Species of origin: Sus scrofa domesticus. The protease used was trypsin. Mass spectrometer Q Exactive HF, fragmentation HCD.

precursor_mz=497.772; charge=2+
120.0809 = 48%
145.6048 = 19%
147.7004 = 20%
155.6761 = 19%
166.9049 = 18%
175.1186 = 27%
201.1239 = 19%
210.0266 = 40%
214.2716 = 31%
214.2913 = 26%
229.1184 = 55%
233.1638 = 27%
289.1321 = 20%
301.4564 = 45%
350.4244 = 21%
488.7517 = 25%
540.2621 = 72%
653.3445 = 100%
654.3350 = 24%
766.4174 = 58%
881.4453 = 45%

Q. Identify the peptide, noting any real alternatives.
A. LDILAYMR
Assignment confidence: 99%

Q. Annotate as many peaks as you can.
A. 175.1186 y1; 540.2621 y4; 653.3445 y5; 766.4174 y6; 881.4453 y7; 229.1184 b2; 289.1321 y2-NH3; 201.1239 a2

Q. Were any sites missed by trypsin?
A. None.